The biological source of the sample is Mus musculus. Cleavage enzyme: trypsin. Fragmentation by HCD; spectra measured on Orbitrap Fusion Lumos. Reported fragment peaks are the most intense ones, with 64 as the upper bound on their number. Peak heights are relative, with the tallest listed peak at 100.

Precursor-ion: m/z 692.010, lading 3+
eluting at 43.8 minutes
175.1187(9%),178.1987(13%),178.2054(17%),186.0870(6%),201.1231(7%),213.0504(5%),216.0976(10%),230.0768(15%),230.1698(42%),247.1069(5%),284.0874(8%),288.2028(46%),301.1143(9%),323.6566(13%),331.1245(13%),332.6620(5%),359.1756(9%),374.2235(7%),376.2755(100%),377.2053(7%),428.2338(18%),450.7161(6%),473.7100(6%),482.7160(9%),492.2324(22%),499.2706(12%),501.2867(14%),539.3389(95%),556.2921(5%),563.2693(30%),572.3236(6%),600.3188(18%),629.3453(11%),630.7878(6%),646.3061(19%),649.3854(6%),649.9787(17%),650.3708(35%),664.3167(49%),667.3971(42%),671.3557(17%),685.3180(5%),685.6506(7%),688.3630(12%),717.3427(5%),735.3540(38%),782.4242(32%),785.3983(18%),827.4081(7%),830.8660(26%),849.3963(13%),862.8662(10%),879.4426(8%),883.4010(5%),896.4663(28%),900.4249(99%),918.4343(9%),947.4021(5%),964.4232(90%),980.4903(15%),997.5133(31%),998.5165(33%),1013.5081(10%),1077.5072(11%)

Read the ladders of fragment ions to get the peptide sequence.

A precursor at m/z 692.010 with charge 3+ means a neutral mass of 2073.008 Da.

Series: y; read from: C-terminus; start: water plus a proton (19.018):
y1 376.2755: +357.2577 = K(+229.16)
y2 539.3389: +163.0634 = Y
y3 667.3971: +128.0582 = Q
y4 782.4242: +115.0271 = D
y5 896.4663: +114.0421 = N
y6 997.5133: +101.0470 = T
The whole peptide (MH+) lies 1076.50 above the last y ion, matching residues left unassigned

The b series is read from the N-terminus and starts from a proton (1.007):
b1 377.2053: +376.1980 = M(+15.99) with the terminal +229.16
b2 492.2324: +115.0271 = D
b3 563.2693: +71.0369 = A
b4 664.3167: +101.0474 = T
b5 735.3540: +71.0373 = A
b6 849.3963: +114.0423 = N
b7 964.4232: +115.0269 = D
b8 1077.5072: +113.0840 = L/I

Assigned peptide [+229.1629]-M[+15.9949]DATANDITNDQYK[+229.1629], theoretical mass 2073.009 Da. Telling L from I takes more than these masses.

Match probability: 0.99
Fragment annotation: 376.28 y1 | 539.34 y2 | 667.40 y3 | 782.42 y4 | 896.47 y5 | 997.51 y6 | 377.21 b1 | 492.23 b2 | 563.27 b3 | 664.32 b4 | 735.35 b5 | 849.40 b6 | 964.42 b7 | 1077.51 b8 | 649.39 y3-H2O | 650.37 y3-NH3 | 879.44 y5-NH3 | 980.49 y6-NH3 | 428.23 b2-CH4SO | 499.27 b3-CH4SO | 600.32 b4-CH4SO | 646.31 b4-H2O | 671.36 b5-CH4SO | 717.34 b5-H2O | 785.40 b6-CH4SO | 900.42 b7-CH4SO | 947.40 b7-NH3 | 1013.51 b8-CH4SO | 186.09 int. AN | 216.10 int. TN | 230.08 int. ND | 301.11 int. AND | 331.12 int. TND | 230.17 tag ion | 998.52 y6 iso1